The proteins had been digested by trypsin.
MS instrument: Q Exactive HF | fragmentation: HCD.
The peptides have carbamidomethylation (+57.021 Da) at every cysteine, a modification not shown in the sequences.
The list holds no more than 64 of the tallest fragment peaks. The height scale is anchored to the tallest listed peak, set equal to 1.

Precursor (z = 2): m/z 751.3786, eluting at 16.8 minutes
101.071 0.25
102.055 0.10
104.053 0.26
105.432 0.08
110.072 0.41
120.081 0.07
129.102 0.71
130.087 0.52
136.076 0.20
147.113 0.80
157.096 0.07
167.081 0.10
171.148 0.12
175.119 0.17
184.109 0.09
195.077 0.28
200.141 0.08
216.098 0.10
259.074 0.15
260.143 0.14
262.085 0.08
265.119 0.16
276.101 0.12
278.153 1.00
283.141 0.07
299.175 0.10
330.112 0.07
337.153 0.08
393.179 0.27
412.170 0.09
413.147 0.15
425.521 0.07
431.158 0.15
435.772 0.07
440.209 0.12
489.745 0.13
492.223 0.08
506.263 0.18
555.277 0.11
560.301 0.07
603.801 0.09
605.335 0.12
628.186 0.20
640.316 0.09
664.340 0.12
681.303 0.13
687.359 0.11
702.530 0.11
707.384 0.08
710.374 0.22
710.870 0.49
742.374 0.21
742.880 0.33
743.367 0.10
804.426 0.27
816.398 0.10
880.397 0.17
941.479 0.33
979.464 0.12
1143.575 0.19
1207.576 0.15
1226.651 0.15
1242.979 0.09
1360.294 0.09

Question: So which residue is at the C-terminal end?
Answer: Lysine (K).

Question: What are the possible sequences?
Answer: QM(ox)ATLHAQVIDMK (prob. 99%)

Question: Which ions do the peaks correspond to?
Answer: a1 at 101.071, imm M at 104.053, imm H at 110.072, y1-H2O at 129.102, y1-NH3 at 130.087, y1 at 147.113, b2-NH3 at 259.074, y2-H2O at 260.143, b2 at 276.101, y2 at 278.153, b3-CH4SO at 283.141, b3-NH3 at 330.112, y3 at 393.179, b4-NH3 at 431.158, b8-H2O^2+ at 440.209, b9-H2O^2+ at 489.745, y4 at 506.263, b11-H2O^2+ at 603.801, y5 at 605.335, b6-NH3 at 681.303, p-H2O^2+ at 742.374, p-H2O^2+ iso1 at 742.880, y7 at 804.426, b8-NH3 at 880.397, y8 at 941.479, b9-NH3 at 979.464, b11-NH3 at 1207.576, y11 at 1226.651

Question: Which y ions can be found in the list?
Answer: y1, y2, y3, y4, y5, y7, y8 and y11.